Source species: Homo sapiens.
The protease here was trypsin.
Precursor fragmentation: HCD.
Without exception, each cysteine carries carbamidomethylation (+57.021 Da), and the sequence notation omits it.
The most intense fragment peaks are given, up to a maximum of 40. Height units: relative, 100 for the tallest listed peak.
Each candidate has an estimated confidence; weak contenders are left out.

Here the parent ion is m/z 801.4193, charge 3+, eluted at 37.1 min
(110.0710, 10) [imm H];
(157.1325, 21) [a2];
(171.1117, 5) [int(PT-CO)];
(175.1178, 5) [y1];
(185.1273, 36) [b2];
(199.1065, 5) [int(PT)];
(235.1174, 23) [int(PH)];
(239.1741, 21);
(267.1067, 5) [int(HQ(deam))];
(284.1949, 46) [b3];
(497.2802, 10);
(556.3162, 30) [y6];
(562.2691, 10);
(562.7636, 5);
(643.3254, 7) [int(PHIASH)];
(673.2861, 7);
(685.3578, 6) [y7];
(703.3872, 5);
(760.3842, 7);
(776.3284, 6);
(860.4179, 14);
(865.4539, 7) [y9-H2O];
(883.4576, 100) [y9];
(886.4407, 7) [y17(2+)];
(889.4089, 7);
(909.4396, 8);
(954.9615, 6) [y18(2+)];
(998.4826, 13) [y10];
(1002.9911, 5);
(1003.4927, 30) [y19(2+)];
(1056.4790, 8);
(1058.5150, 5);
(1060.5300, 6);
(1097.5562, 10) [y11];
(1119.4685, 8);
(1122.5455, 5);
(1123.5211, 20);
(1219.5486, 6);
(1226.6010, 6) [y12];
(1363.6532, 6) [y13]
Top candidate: ALVLPHIASHHQ(deam)VDPTEPVGGAR - 0.99
Modified residues: deamidation on Q12 | Elemental formula: C106H168N32O32 | Monoisotopic mass: 2401.2502 Da | Intensity explained: 70% | Cleavages seen: 13 of 22 | Protein match: Retrotransposon-derived protein PEG10 (PEG10, Q86TG7) | Protein positions: 256-278 | Stretches of unproven order: A1-L2, I7-H10, P15-T16, P18-A22